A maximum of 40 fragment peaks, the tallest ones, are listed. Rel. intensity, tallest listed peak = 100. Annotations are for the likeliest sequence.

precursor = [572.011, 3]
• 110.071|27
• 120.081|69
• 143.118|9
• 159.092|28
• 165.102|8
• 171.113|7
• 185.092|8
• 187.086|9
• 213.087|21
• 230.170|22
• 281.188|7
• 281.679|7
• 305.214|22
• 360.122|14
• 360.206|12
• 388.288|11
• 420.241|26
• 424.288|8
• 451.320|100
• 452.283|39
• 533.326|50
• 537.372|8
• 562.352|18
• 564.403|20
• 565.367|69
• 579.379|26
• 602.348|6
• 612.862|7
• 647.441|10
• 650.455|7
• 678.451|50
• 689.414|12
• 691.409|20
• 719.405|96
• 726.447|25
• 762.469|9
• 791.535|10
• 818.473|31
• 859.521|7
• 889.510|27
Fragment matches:
* 451.32 = y1 +K[TMTpro]
* 579.38 = y2 +Q
* 726.45 = y3 +F
* 420.24 = b1 +[TMTpro]-D
* 533.33 = b2 +L
* 719.41 = b3 +W
* 818.47 = b4 +V
* 889.51 = b5 +A
* 562.35 = y2-NH3
* 281.68 = y2-NH3^2+
* 691.41 = a3
* 143.12 = int VA-CO
* 171.11 = int VA
* 120.08 = imm. F
* 159.09 = imm. W
* 305.21 = whole tag
Rank 1: [TMTpro]-DLWVAVFQK[TMTpro]
Confidence: very strong
Modified residues: a TMTpro tag on the N-terminus and a TMTpro tag on K9 | Chemical formula: C70[13C]14H130N14[15N]4O19 | Intensity explained: 58% | Bonds covered: 8 of 8 | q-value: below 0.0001 | Protein match: Trafficking protein particle complex subunit 6A (TRAPPC6A, O75865) | Measured neutral mass: 1713.011 Da | Residues whose order the peaks leave open: none

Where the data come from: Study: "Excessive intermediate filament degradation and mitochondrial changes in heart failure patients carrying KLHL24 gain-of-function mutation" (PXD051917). This sample is of Homo sapiens origin. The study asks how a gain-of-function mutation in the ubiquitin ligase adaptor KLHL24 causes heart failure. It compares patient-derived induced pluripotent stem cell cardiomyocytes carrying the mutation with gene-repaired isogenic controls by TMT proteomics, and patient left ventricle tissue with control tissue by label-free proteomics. Digested with trypsin. Instrument and fragmentation method: Orbitrap Exploris 480, HCD.